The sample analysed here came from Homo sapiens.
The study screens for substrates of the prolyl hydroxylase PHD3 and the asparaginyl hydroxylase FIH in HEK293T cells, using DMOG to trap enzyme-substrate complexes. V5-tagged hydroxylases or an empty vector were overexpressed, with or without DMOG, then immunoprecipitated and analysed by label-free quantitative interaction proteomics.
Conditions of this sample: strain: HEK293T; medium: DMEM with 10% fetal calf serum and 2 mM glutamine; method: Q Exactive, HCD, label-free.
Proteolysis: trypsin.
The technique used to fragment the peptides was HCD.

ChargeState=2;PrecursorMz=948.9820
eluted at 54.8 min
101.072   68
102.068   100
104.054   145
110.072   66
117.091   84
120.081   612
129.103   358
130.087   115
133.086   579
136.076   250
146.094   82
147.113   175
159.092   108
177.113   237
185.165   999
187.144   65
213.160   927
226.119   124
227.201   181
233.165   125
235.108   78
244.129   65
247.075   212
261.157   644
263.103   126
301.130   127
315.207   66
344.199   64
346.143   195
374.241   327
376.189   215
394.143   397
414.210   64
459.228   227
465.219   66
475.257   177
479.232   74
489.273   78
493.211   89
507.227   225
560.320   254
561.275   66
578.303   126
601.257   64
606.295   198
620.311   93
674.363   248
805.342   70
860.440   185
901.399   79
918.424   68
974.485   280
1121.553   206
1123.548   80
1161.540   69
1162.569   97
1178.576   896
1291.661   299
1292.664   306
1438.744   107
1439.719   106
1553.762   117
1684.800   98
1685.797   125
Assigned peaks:
- imm(M), 104.054
- imm(F), 120.081
- y1-18, 129.103
- y1-17, 130.087
- y1, 147.113
- imm(W), 159.092
- a2, 185.165
- b2, 213.160
- int DF-28, 235.108
- y2-17, 244.129
- int MD, 247.075
- y2, 261.157
- int DF, 263.103
- int NW, 301.130
- b3, 344.199
- int VMD, 346.143
- y3, 374.241
- int DFL, 376.189
- int MDF, 394.143
- b4, 459.228
- y7-17^2, 479.232
- int VMDF, 493.211
- int MDFL, 507.227
- y4, 560.320
- y8^2, 561.275
- a5, 578.303
- int NWNW, 601.257
- b5, 606.295
- y5, 674.363
- y6, 860.440
- y7, 974.485
- y8, 1121.553
- y9-17, 1161.540
- y9, 1178.576
- y10, 1291.661
- y10 M+1, 1292.664
- y11, 1438.744
- y12, 1553.762
- y13, 1684.800
- y13 M+1, 1685.797
What it could be:
1. IVMDFLGFNWNWINK - firm, 99%
Chemical formula: C92H129N21O21S | Monoisotopic mass: 1895.9393 Da | Error: +5.4 ppm | Backbone bonds with an ion: 13 of 14 | Source protein: Hypoxia-inducible factor 1-alpha inhibitor (HIF1AN, Q9NWT6) | Protein positions: 158-172 | Measured neutral mass: 1895.949 Da